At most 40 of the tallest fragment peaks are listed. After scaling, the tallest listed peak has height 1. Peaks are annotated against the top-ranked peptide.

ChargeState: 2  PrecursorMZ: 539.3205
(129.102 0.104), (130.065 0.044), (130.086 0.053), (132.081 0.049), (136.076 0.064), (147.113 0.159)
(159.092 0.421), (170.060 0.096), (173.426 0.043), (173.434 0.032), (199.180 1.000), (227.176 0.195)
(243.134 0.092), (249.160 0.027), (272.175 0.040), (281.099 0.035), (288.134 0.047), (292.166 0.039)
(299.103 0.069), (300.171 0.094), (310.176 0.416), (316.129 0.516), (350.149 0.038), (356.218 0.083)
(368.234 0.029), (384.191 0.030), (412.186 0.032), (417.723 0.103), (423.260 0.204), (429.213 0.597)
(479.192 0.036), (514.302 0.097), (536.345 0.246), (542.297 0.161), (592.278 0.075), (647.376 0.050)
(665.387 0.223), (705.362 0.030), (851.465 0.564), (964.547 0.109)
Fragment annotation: 129.102 y1-H2O; 130.086 y1-NH3; 136.076 imm Y; 147.113 y1; 159.092 imm W; 199.180 a2; 227.176 b2; 243.134 EL internal; 272.175 LW-CO internal; 288.134 WE-CO internal; 292.166 y2-H2O; 300.171 LW internal; 310.176 y2; 316.129 WE internal; 356.218 ELI internal; 417.723 y6-NH3^2+; 423.260 y3; 429.213 LWE internal; 514.302 a4; 536.345 y4; 542.297 b4; 647.376 y5-H2O; 665.387 y5; 851.465 y6; 964.547 y7
Peptide: LLWELIYK
Confidence: confident
Also possible: nothing close
Chemical formula: C55H84N10O12; Theoretical neutral mass: 1076.6270 Da; Protein: glutathione transferase (BVRB_9g206010, A0A0J8BQR3); Protein's organism: Beta vulgaris; Measured neutral mass: 1076.626 Da

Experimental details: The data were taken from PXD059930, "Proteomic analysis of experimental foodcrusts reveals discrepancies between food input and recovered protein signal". Proteolysis: trypsin. How were the spectra acquired? On Orbitrap Fusion, using HCD.